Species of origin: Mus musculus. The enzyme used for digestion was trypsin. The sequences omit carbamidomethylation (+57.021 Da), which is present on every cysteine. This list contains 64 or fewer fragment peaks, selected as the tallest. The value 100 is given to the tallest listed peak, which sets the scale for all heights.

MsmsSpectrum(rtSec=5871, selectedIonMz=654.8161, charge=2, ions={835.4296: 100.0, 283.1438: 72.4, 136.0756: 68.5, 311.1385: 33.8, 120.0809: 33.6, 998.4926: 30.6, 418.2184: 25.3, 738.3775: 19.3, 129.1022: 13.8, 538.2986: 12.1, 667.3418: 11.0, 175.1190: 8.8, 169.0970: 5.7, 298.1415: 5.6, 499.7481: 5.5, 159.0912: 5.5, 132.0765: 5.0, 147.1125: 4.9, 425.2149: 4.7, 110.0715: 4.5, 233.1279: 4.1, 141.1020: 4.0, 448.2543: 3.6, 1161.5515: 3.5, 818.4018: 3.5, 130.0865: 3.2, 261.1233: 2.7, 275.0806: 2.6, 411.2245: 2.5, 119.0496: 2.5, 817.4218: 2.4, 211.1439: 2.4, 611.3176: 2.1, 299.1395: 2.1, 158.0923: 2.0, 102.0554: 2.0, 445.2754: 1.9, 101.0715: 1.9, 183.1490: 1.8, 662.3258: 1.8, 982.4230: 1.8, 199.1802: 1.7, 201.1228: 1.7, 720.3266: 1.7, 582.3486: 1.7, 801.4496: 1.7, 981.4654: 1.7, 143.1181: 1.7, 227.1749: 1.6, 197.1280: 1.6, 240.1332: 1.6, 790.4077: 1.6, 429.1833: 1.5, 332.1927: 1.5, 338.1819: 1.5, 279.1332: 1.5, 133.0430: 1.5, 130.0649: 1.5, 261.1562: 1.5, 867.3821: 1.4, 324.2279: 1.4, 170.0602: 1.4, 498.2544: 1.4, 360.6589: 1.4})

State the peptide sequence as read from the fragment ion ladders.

From precursor m/z 654.8161 and charge 2+, the neutral mass comes to 1307.618 Da.

y series, C-terminal residue first, counted from water plus a proton (19.018):
y1 175.1190: +156.1012 = R
y2 338.1819: +163.0629 = Y
y3 425.2149: +87.0330 = S
y4 538.2986: +113.0837 = L/I
y5 667.3418: +129.0432 = E
y6 738.3775: +71.0357 = A
y7 835.4296: +97.0521 = P
y8 998.4926: +163.0630 = Y
y9 1161.5515: +163.0589 = Y
Delta (MH+ - last y): 147.07 = F

The spectrum is assigned to FYYPAELSYR, calculated mass 1307.619 Da. The ladders do not distinguish L from I.

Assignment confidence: 99%
Fragment ions:
imm E	102.06
imm F	120.08
imm Y	136.08
int(PA-CO)	141.10
y1-NH3	158.09
int(PA)	169.10
y1	175.12
int(LS)	201.12
int(YP-CO)	233.13
int(YP)	261.12
a2	283.14
int(PAE)	298.14
b2	311.14
y2	338.18
int(PAEL)	411.22
y7^2+	418.22
y3	425.21
int(PAELS)	498.25
y8^2+	499.75
y4	538.30
y5	667.34
y6	738.38
y7-H2O	817.42
y7-NH3	818.40
y7	835.43
y8-NH3	981.47
y8	998.49
y9	1161.55